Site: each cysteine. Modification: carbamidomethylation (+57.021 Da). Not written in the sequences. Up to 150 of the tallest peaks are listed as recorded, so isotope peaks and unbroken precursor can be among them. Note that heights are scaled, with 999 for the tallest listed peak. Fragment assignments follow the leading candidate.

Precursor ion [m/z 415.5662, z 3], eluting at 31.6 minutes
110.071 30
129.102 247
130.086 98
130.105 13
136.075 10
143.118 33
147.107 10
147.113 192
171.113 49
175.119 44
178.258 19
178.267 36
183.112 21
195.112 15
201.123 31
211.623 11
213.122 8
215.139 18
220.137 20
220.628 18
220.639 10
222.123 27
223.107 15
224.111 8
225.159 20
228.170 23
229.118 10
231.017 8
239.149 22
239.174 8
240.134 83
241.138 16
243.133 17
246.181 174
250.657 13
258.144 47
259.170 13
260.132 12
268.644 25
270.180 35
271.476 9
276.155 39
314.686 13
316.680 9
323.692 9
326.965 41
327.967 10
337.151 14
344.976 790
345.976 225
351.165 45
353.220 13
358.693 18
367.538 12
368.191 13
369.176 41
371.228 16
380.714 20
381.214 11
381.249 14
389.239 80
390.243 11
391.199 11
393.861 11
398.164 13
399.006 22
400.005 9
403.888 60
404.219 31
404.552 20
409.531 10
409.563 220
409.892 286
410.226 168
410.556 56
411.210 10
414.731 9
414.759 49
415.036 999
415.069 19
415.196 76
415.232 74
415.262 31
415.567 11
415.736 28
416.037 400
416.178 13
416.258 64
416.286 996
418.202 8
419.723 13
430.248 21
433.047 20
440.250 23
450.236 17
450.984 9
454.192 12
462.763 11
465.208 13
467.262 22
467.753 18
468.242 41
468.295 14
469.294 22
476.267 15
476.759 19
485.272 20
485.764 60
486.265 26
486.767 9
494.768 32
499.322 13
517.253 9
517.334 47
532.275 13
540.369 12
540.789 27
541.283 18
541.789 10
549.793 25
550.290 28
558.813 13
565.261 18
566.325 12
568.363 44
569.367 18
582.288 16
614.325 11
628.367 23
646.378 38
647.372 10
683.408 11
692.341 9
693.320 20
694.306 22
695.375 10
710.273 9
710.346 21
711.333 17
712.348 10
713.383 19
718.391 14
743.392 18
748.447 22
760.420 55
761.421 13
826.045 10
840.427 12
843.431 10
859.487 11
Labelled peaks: 129.102 (y1-H2O) | 130.086 (y1-NH3) | 130.105 (y1-H2O isotope) | 147.113 (y1) | 201.123 (internal EV-CO) | 215.139 (internal LE-CO) | 229.118 (internal EV) | 239.149 (b2-H2O) | 240.134 (b2-NH3) | 241.138 (b2-NH3 isotope) | 243.133 (internal LE) | 250.657 (y4-NH3++) | 258.144 (y2-H2O) | 259.170 (y4++) | 276.155 (y2) | 314.686 (y5-H2O++) | 323.692 (y5++) | 368.191 (b3-H2O) | 369.176 (b3-NH3) | 371.228 (y3-H2O) | 380.714 (y6++) | 381.214 (y6++ isotope) | 389.239 (y3) | 390.243 (y3 isotope) | 409.563 (precursor-H2O+++) | 409.892 (precursor-NH3+++) | 410.226 (precursor-NH3+++ isotope) | 410.556 (precursor-NH3+++ 2nd isotope) | 415.567 (precursor+++) | 419.723 (b7-H2O++) | 430.248 (y7++) | 467.262 (b4-H2O) | 468.242 (b4-NH3) | 476.267 (b8-H2O++) | 476.759 (b8-NH3++) | 485.272 (b4) | 485.764 (y8-H2O++) | 486.265 (y8-H2O++ isotope) | 486.767 (y8-H2O++ 2nd isotope) | 494.768 (y8++) | 499.322 (y4-H2O) | 517.334 (y4) | 540.789 (b9-H2O++) | 541.283 (b9-NH3++) | 541.789 (b9-NH3++ isotope) | 549.793 (b9++) | 550.290 (b9++ isotope) | 558.813 (y9++) | 582.288 (b5-NH3) | 628.367 (y5-H2O) | 646.378 (y5) | 710.346 (b6-H2O) | 711.333 (b6-NH3) | 743.392 (y6-NH3) | 760.420 (y6) | 761.421 (y6 isotope) | 859.487 (y7)
Candidate sequences:
#1 QKEVNEKLEK [confident]
Monoisotopic mass: 1243.6772 Da | Mass error: -0.4 ppm | Intensity explained: 32%

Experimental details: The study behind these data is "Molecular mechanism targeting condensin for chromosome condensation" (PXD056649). Taxon: Saccharomyces cerevisiae. Proteins were proteolysed with trypsin. Note that the instrument was Orbitrap Fusion Lumos.